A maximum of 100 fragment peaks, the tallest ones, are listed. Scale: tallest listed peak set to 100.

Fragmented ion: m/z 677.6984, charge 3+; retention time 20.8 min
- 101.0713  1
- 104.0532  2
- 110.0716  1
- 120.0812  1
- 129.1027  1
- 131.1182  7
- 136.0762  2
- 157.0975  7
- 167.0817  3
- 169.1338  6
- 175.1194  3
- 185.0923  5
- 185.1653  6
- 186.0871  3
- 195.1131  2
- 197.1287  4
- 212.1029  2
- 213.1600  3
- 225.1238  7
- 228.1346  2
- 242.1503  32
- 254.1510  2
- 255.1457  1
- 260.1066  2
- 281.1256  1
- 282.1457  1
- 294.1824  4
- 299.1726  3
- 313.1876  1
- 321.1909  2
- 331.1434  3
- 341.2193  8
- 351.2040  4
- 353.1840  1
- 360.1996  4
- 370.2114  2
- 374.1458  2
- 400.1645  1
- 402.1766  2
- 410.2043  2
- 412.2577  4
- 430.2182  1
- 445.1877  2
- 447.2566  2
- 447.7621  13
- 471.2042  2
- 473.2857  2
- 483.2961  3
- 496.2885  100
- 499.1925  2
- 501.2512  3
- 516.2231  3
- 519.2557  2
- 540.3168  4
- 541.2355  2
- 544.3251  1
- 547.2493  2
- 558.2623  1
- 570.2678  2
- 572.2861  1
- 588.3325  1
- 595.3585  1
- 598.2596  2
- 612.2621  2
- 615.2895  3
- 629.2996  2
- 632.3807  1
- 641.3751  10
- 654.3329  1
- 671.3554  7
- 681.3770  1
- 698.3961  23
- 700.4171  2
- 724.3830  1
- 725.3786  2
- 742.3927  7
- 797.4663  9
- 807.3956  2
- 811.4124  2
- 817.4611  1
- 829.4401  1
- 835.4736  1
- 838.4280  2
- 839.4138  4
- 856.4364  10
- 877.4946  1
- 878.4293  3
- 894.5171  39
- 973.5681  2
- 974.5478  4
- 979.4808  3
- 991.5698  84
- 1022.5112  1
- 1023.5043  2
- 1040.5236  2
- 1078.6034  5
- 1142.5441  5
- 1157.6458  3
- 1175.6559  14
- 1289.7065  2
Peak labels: 175.1194 = y1 +R, 360.1996 = y3 +GQ, 473.2857 = y4 +L, 544.3251 = y5 +A, 641.3751 = y6 +P, 321.1909 = y6^2, 698.3961 = y7 +G, 797.4663 = y8 +V, 894.5171 = y9 +P, 447.7621 = y9^2, 991.5698 = y10 +P, 496.2885 = y10^2, 1078.6034 = y11 +S, 1175.6559 = y12 +P, 588.3325 = y12^2, 1289.7065 = y13 +N, 242.1503 = b2 +LQ, 341.2193 = b3 +V, 412.2577 = b4 +A, 483.2961 = b5 +A, 540.3168 = b6 +G, 671.3554 = b7 +M, 742.3927 = b8 +A, 856.4364 = b9 +N, 1040.5236 = b11 +PS, 877.4946 = y9-NH3, 974.5478 = y10-NH3, 1157.6458 = y12-H2O, 225.1238 = b2-NH3, 654.3329 = b7-NH3, 724.3830 = b8-H2O, 838.4280 = b9-H2O, 839.4138 = b9-NH3, 1022.5112 = b11-H2O, 1023.5043 = b11-NH3, 129.1027 = int VG-CO, 157.0975 = int VG, 167.0817 = int PS-H2O, 169.1338 = int PV-CO, 185.0923 = int PS, 186.0871 = int AN, 195.1131 = int PP, 197.1287 = int PV, 212.1029 = int NP, 228.1346 = int QV, 254.1510 = int PVG, 260.1066 = int AGM, 282.1457 = int PSP, 294.1824 = int PPV, 299.1726 = int QVA, 331.1434 = int AAGM, 351.2040 = int PPVG, 370.2114 = int QVAA, 101.0713 = immonium Q, 104.0532 = immonium M
Leading candidate: LQVAAGMANPSPPVGPALGQR (prob. 99%)
PTMs: none; Formula: C88H147N27O26S; Calculated mass: 2030.0731 Da; Precursor mass error: +0.1 ppm; Intensity explained: 83%; Bond coverage: 18 of 20; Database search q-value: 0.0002; Protein's organism: Vibrio cholerae; Measured neutral mass: 2030.073 Da; Stretches of unproven order: L1-Q2, G19-Q20
Probable second peptide in the scan: IVYTALDTMAEK [z=2] - 213.1600 = b2, 807.3956 = y7, 878.4293 = y8, 979.4808 = y9, 1142.5441 = y10

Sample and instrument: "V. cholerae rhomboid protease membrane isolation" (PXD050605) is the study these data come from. Organism of origin: Vibrio cholerae O1 biovar El Tor str. N16961. Experimental condition: strain: N16961; material: membrane fraction; fraction: gel band 10. The proteins underwent trypsin digestion. Spectra from Orbitrap Fusion Lumos.